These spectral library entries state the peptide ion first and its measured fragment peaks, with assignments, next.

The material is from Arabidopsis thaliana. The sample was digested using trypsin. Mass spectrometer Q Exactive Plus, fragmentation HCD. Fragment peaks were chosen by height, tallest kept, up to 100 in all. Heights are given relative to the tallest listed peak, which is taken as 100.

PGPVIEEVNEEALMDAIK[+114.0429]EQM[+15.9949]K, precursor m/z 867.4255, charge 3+
pico 1407.680 intens. 15 <y11>;
pico 1395.689 intens. 19;
pico 1377.682 intens. 40 <b13>;
pico 1336.653 intens. 26 <y10>;
pico 1282.608 intens. 13;
pico 1272.656 intens. 9 <y10-CH4SO>;
pico 1264.598 intens. 100 <b12>;
pico 1247.593 intens. 11 <b12-H2O M+1>;
pico 1246.586 intens. 10 <b12-H2O>;
pico 1223.570 intens. 78 <y9>;
pico 1193.562 intens. 49 <b11>;
pico 1176.535 intens. 9 <b11-NH3>;
pico 1175.557 intens. 11 <b11-H2O>;
pico 1159.570 intens. 31 <y9-CH4SO>;
pico 1125.530 intens. 18 <y18²⁺>;
pico 1110.521 intens. 9;
pico 1092.528 intens. 73 <y8>;
pico 1076.533 intens. 29;
pico 1068.988 intens. 19 <y17²⁺>;
pico 1064.519 intens. 39 <b10>;
pico 1047.503 intens. 9 <b10-NH3>;
pico 1028.530 intens. 25 <y8-CH4SO>;
pico 1004.960 intens. 8;
pico 1004.471 intens. 10 <y16²⁺>;
pico 977.501 intens. 39 <y7>;
pico 961.516 intens. 12;
pico 935.476 intens. 29 <b9>;
pico 913.516 intens. 12;
pico 908.441 intens. 8;
pico 906.467 intens. 44 <y6>;
pico 891.454 intens. 9;
pico 890.912 intens. 11;
pico 890.467 intens. 26;
pico 858.914 intens. 48;
pico 846.086 intens. 16 <precursor-CH4SO³⁺>;
pico 842.470 intens. 14 <y6-CH4SO>;
pico 829.409 intens. 19;
pico 821.435 intens. 62 <b8>;
pico 816.065 intens. 18 <y20³⁺>;
pico 793.382 intens. 90 <y5>;
pico 777.387 intens. 42;
pico 730.283 intens. 8;
pico 729.384 intens. 22 <y5-CH4SO>;
pico 722.368 intens. 45 <b7>;
pico 704.349 intens. 12 <y11²⁺>;
pico 689.347 intens. 20;
pico 668.830 intens. 19 <y10²⁺>;
pico 632.803 intens. 50;
pico 612.288 intens. 28 <y9²⁺>;
pico 601.236 intens. 11;
pico 597.285 intens. 44;
pico 593.326 intens. 50 <b6>;
pico 551.246 intens. 49 <y4>;
pico 546.769 intens. 13 <y8²⁺>;
pico 535.252 intens. 13;
pico 532.762 intens. 22;
pico 500.241 intens. 8 <int. K[+114.0429]EQ>;
pico 489.255 intens. 12 <y7²⁺>;
pico 487.248 intens. 11 <y4-CH4SO>;
pico 472.198 intens. 12 <int. EEVN>;
pico 464.284 intens. 77 <b5>;
pico 453.737 intens. 13 <y6²⁺>;
pico 444.167 intens. 12 <int. NEEA>;
pico 436.289 intens. 19 <a5>;
pico 431.191 intens. 10 <int. ALMD>;
pico 422.202 intens. 16 <y3>;
pico 405.177 intens. 9 <y3-NH3>;
pico 404.190 intens. 11 <y3-H2O>;
pico 397.194 intens. 9 <y5²⁺>;
pico 373.133 intens. 18 <int. NEE>;
pico 372.183 intens. 11 <int. K[+114.0429]E>;
pico 360.156 intens. 17 <int. LMD>;
pico 351.201 intens. 73 <b4>;
pico 340.138 intens. 25;
pico 323.206 intens. 43 <a4>;
pico 318.110 intens. 11 <int. MDA>;
pico 310.209 intens. 9 <int. PVI>;
pico 294.147 intens. 18 <y2>;
pico 278.150 intens. 9;
pico 261.121 intens. 8;
pico 259.090 intens. 15 <int. EE>;
pico 254.147 intens. 12 <int. GPV>;
pico 252.134 intens. 10 <b3>;
pico 247.072 intens. 9 <int. MD>;
pico 244.091 intens. 18 <int. NE>;
pico 197.127 intens. 18 <int. PV>;
pico 185.127 intens. 9 <int. AL>;
pico 175.119 intens. 10;
pico 169.133 intens. 23 <int. PV-CO>;
pico 155.080 intens. 25 <b2>;
pico 147.112 intens. 29 <y1>;
pico 136.074 intens. 20;
pico 130.086 intens. 15 <y1-NH3>;
pico 130.064 intens. 8;
pico 129.102 intens. 23 <y1-H2O>;
pico 127.086 intens. 8 <a2>;
pico 120.080 intens. 21;
pico 110.071 intens. 16;
pico 104.053 intens. 29 <imm. M>;
pico 102.055 intens. 32 <imm. E>
Conf.: 0.99

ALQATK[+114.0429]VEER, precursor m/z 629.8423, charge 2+
pico 1074.553 intens. 46 <y8>;
pico 1057.500 intens. 17;
pico 1009.303 intens. 15;
pico 946.499 intens. 97 <y7>;
pico 931.494 intens. 18;
pico 929.423 intens. 22;
pico 875.456 intens. 73 <y6>;
pico 857.413 intens. 14;
pico 774.407 intens. 40 <y5>;
pico 620.807 intens. 18;
pico 572.824 intens. 16;
pico 537.780 intens. 27 <y8²⁺>;
pico 532.270 intens. 35 <y4>;
pico 529.265 intens. 66 <y8-NH3²⁺>;
pico 528.773 intens. 55 <y8-H2O²⁺>;
pico 438.412 intens. 13;
pico 313.186 intens. 35 <b3>;
pico 304.161 intens. 37 <y2>;
pico 271.140 intens. 27;
pico 258.139 intens. 13;
pico 185.128 intens. 48 <b2>;
pico 175.119 intens. 34 <y1>;
pico 167.204 intens. 14;
pico 157.134 intens. 100 <a2>;
pico 147.515 intens. 12;
pico 147.112 intens. 20;
pico 141.102 intens. 13;
pico 136.075 intens. 28;
pico 129.102 intens. 45;
pico 115.633 intens. 13;
pico 110.072 intens. 14;
pico 101.071 intens. 47 <imm. Q>
Conf.: 0.99

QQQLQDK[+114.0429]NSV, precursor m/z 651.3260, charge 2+
pico 1080.517 intens. 5;
pico 1079.507 intens. 4;
pico 1063.484 intens. 4;
pico 1045.510 intens. 6;
pico 1037.428 intens. 6;
pico 1028.496 intens. 7 <y8-NH3>;
pico 1027.512 intens. 4 <y8-H2O>;
pico 966.474 intens. 8;
pico 965.486 intens. 11 <b7-H2O>;
pico 917.465 intens. 14 <y7>;
pico 900.450 intens. 4;
pico 804.383 intens. 9 <y6>;
pico 800.386 intens. 6;
pico 787.362 intens. 15 <y6-NH3>;
pico 786.379 intens. 11 <y6-H2O>;
pico 770.331 intens. 8;
pico 769.350 intens. 5;
pico 741.356 intens. 6 <b6>;
pico 740.369 intens. 8;
pico 724.334 intens. 8;
pico 723.340 intens. 16 <b6-H2O>;
pico 713.351 intens. 4 <a6>;
pico 687.301 intens. 5;
pico 676.322 intens. 19 <y5>;
pico 670.278 intens. 6;
pico 659.296 intens. 9 <y5-NH3>;
pico 658.315 intens. 4 <y5-H2O>;
pico 642.322 intens. 18 <precursor-H2O²⁺>;
pico 641.283 intens. 4;
pico 633.807 intens. 13;
pico 633.310 intens. 8;
pico 626.323 intens. 4 <b5>;
pico 625.289 intens. 5;
pico 624.804 intens. 5;
pico 610.805 intens. 4;
pico 609.303 intens. 15 <b5-NH3>;
pico 608.314 intens. 22 <b5-H2O>;
pico 602.291 intens. 4;
pico 600.284 intens. 5;
pico 599.320 intens. 4;
pico 591.296 intens. 5;
pico 585.297 intens. 8;
pico 584.276 intens. 11 <b9-NH3²⁺>;
pico 583.779 intens. 9 <b9-H2O²⁺>;
pico 583.247 intens. 5;
pico 576.783 intens. 8;
pico 575.268 intens. 8;
pico 561.297 intens. 13 <y4>;
pico 559.247 intens. 7 <int. DK[+114.0429]NS>;
pico 555.259 intens. 5;
pico 544.270 intens. 6 <y4-NH3>;
pico 542.219 intens. 6;
pico 540.261 intens. 9 <b8-H2O²⁺>;
pico 498.267 intens. 10 <b4>;
pico 486.228 intens. 6 <int. QDK[+114.0429]>;
pico 483.243 intens. 9 <b7-H2O²⁺>;
pico 481.240 intens. 29 <b4-NH3>;
pico 480.256 intens. 20 <b4-H2O>;
pico 474.734 intens. 5;
pico 472.214 intens. 9 <int. DK[+114.0429]N>;
pico 469.202 intens. 5;
pico 468.214 intens. 5;
pico 455.186 intens. 7;
pico 453.244 intens. 5;
pico 444.221 intens. 4 <int. K[+114.0429]NS>;
pico 436.217 intens. 5;
pico 427.194 intens. 4;
pico 385.181 intens. 11 <b3>;
pico 370.207 intens. 5 <int. QQL>;
pico 368.156 intens. 100 <b3-NH3>;
pico 367.170 intens. 21 <b3-H2O>;
pico 358.171 intens. 7 <int. DK[+114.0429]>;
pico 357.184 intens. 8 <a3>;
pico 353.182 intens. 5;
pico 351.128 intens. 15;
pico 340.161 intens. 9;
pico 319.160 intens. 8 <y3>;
pico 302.134 intens. 5 <y3-NH3>;
pico 301.150 intens. 9 <y3-H2O>;
pico 257.124 intens. 25 <b2>;
pico 242.149 intens. 5 <int. QL>;
pico 240.097 intens. 53 <b2-NH3>;
pico 239.113 intens. 16 <b2-H2O>;
pico 237.122 intens. 6;
pico 222.087 intens. 4;
pico 212.102 intens. 8;
pico 205.118 intens. 35 <y2>;
pico 205.099 intens. 5;
pico 202.082 intens. 18 <int. NS>;
pico 187.107 intens. 6 <y2-H2O>;
pico 174.087 intens. 5 <int. NS-CO>;
pico 159.113 intens. 7;
pico 146.092 intens. 15;
pico 141.102 intens. 4;
pico 129.102 intens. 6;
pico 129.066 intens. 12;
pico 128.082 intens. 4;
pico 118.086 intens. 9 <y1>;
pico 110.071 intens. 5;
pico 101.071 intens. 30 <a1>
Conf.: 0.99

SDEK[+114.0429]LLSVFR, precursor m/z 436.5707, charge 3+
pico 908.440 intens. 4;
pico 745.374 intens. 4;
pico 734.453 intens. 7 <y6>;
pico 687.329 intens. 17 <b5>;
pico 669.316 intens. 2 <b5-H2O>;
pico 659.335 intens. 3 <a5>;
pico 642.310 intens. 5;
pico 621.370 intens. 26 <y5>;
pico 603.359 intens. 4 <y5-H2O>;
pico 597.316 intens. 3;
pico 574.245 intens. 7 <b4>;
pico 556.233 intens. 2 <b4-H2O>;
pico 515.806 intens. 2;
pico 508.286 intens. 100 <y4>;
pico 503.249 intens. 10;
pico 502.334 intens. 2;
pico 490.277 intens. 3 <y4-H2O>;
pico 487.212 intens. 2 <int. DEK[+114.0429]>;
pico 485.271 intens. 5 <int. EK[+114.0429]L>;
pico 467.257 intens. 2 <int. EK[+114.0429]L-H2O>;
pico 454.725 intens. 2;
pico 440.250 intens. 4;
pico 439.266 intens. 2;
pico 431.240 intens. 2;
pico 422.253 intens. 3;
pico 421.255 intens. 17 <y3>;
pico 386.712 intens. 2;
pico 378.199 intens. 3;
pico 372.189 intens. 6 <int. EK[+114.0429]>;
pico 364.201 intens. 6;
pico 361.195 intens. 2;
pico 356.229 intens. 7 <int. K[+114.0429]L>;
pico 354.177 intens. 3 <int. EK[+114.0429]-H2O>;
pico 345.220 intens. 2;
pico 332.108 intens. 5 <b3>;
pico 330.169 intens. 4;
pico 328.233 intens. 4 <int. K[+114.0429]L-CO>;
pico 322.187 intens. 21 <y2>;
pico 321.658 intens. 11;
pico 321.164 intens. 2;
pico 315.166 intens. 3;
pico 312.652 intens. 2;
pico 311.209 intens. 2;
pico 305.160 intens. 10 <y2-NH3>;
pico 288.202 intens. 2;
pico 284.168 intens. 2;
pico 261.156 intens. 3;
pico 261.122 intens. 2;
pico 258.144 intens. 3;
pico 247.107 intens. 2;
pico 240.134 intens. 2;
pico 233.164 intens. 3;
pico 233.128 intens. 6;
pico 229.119 intens. 2;
pico 227.175 intens. 3 <int. LL>;
pico 219.148 intens. 2;
pico 215.138 intens. 3;
pico 207.111 intens. 2;
pico 203.102 intens. 3;
pico 203.066 intens. 16 <b2>;
pico 201.123 intens. 8 <int. LS>;
pico 199.180 intens. 9 <int. LL-CO>;
pico 190.096 intens. 2;
pico 187.143 intens. 5;
pico 187.107 intens. 4 <int. SV>;
pico 185.164 intens. 3;
pico 185.128 intens. 2;
pico 185.091 intens. 4;
pico 183.149 intens. 2;
pico 183.113 intens. 2 <int. LS-H2O>;
pico 175.118 intens. 19 <y1>;
pico 175.106 intens. 3;
pico 175.086 intens. 2;
pico 175.071 intens. 9 <a2>;
pico 173.128 intens. 12 <int. LS-CO>;
pico 169.133 intens. 2;
pico 165.102 intens. 2;
pico 159.112 intens. 8 <int. SV-CO>;
pico 159.091 intens. 5;
pico 158.092 intens. 3 <y1-NH3>;
pico 157.133 intens. 3;
pico 157.096 intens. 3;
pico 157.060 intens. 10;
pico 147.112 intens. 7;
pico 146.060 intens. 2;
pico 143.117 intens. 5;
pico 141.102 intens. 5;
pico 136.075 intens. 15;
pico 131.118 intens. 2;
pico 131.081 intens. 2;
pico 130.096 intens. 2;
pico 130.086 intens. 11;
pico 130.065 intens. 3;
pico 129.102 intens. 19;
pico 129.066 intens. 2;
pico 120.081 intens. 37 <imm. F>;
pico 115.050 intens. 6;
pico 110.071 intens. 10;
pico 102.055 intens. 5 <imm. E>;
pico 101.071 intens. 2
Conf.: 0.99